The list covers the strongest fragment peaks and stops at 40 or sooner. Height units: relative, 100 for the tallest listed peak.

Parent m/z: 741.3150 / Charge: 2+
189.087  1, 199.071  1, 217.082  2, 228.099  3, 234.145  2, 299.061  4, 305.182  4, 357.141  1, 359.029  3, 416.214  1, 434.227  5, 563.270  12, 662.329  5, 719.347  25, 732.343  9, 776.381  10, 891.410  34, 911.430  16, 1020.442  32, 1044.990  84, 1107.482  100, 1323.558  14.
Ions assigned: [(234.145, "y2 +SK"), (305.182, "y3 +A"), (434.227, "y4 +E"), (563.270, "y5 +E"), (662.329, "y6 +V"), (776.381, "y7 +N"), (891.410, "y8 +D"), (1020.442, "y9 +E"), (1107.482, "y10 +S"), (1323.558, "y12 +SE"), (416.214, "y4-H2O"), (228.099, "b3-H2O"), (357.141, "b4-H2O"), (189.087, "internal SE-CO"), (199.071, "internal SE-H2O"), (217.082, "internal SE")]
Leading candidate: ASSESEDNVEEASK
Confidence: high, 99%
Alternatives: -
Modified residues: none
Calculated monoisotopic mass: 1480.6165 Da
Precursor error: -0.7 ppm
Matched intensity: 62%
Protein match: Collagen alpha-6(VI) chain (COL6A6, A6NMZ7)
Location: 139-152
Measured neutral mass: 1480.615 Da
Peptide ends: one end was not made by the enzyme
Stretches of unproven order: A1-S2, S3-E4, S13-K14

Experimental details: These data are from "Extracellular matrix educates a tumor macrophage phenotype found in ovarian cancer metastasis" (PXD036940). The analysed material came from Homo sapiens. The sample: clinical group: ovarian cancer metastasis; extract: ECM enrichment, urea solubilization, trypsin digest. Protein cleavage by trypsin. The peptides were measured on Q Exactive.